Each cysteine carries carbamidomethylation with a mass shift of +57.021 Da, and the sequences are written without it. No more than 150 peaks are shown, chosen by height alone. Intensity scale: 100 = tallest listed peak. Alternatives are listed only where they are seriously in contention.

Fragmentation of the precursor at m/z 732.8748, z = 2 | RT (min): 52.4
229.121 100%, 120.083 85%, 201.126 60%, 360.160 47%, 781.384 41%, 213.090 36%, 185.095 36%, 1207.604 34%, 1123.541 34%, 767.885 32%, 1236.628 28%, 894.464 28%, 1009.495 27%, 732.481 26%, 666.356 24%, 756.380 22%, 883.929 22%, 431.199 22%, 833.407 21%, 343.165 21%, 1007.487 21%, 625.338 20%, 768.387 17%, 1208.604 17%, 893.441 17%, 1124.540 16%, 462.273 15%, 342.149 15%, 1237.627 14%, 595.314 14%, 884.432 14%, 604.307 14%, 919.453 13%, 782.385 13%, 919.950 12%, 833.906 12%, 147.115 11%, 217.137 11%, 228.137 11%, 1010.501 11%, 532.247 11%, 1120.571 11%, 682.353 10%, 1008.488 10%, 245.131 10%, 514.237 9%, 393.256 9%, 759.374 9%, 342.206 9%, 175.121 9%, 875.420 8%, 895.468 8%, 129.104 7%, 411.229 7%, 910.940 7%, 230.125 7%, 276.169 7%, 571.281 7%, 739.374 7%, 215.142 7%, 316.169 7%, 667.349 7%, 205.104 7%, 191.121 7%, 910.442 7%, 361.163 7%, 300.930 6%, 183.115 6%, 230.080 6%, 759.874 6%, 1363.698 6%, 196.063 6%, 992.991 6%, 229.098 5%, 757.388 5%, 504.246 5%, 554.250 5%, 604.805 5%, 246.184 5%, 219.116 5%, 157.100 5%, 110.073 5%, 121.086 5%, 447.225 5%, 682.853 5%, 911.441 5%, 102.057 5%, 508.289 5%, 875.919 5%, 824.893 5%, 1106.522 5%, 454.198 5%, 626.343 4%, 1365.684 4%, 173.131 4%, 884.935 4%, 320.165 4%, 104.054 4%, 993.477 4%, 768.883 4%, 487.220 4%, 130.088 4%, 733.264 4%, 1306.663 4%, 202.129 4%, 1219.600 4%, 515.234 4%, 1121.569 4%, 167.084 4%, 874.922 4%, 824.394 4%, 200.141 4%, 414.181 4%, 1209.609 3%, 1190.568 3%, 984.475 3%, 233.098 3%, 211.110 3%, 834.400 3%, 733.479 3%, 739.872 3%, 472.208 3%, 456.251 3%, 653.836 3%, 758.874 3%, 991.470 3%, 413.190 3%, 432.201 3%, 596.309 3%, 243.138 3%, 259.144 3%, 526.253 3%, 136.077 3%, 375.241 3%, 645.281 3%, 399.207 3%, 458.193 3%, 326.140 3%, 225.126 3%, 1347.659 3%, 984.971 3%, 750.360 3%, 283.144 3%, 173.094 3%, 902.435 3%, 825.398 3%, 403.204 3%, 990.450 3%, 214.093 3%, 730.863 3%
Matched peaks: 102.057 [Imm-E], 120.083 [Imm-F], 121.086 [Imm-F isotope], 129.104 [y1-H2O+], 130.088 [y1-NH3+], 147.115 [y1+], 200.141 [int LN-CO], 201.126 [a2+], 202.129 [a2+ isotope], 211.110 [b2-H2O+], 215.142 [int EL-CO], 225.126 [int EL-H2O], 228.137 [int LN], 229.121 [b2+], 230.080 [int ND], 230.125 [b2+ isotope], 243.138 [int EL], 246.184 [y2+], 342.206 [b3+], 343.165 [int LND], 375.241 [y3-H2O+], 393.256 [y3+], 456.251 [b4+], 458.193 [int NDLD], 472.208 [int ELND], 508.289 [y4+], 554.250 [b5-NH3+], 571.281 [b5+], 595.314 [y5+], 666.356 [y6+], 781.384 [y7+], 782.385 [y7+ isotope], 894.464 [y8+], 895.468 [y8+ isotope], 1009.495 [y9+], 1010.501 [y9+ isotope], 1106.522 [y10-NH3+], 1123.541 [y10+], 1124.540 [y10+ isotope], 1219.600 [y11-NH3+], 1236.628 [y11+], 1237.627 [y11+ isotope], 1347.659 [y12-H2O+], 1365.684 [y12+]
Plausible peptides: {"VELNDLDASDFVK": "99%"}
Formula: C64H101N15O24; Share of listed intensity explained: 43%; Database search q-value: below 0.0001; Taxon: Carnobacterium divergens; Measured neutral mass: 1463.735 Da; Residues whose order the peaks leave open: none

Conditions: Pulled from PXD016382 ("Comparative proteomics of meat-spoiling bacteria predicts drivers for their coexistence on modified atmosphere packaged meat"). The sample: material: bacterial cells; medium: meat simulation medium; time: exponential growth phase. The sample was digested using trypsin. These are HCD spectra acquired on Q Exactive HF-X.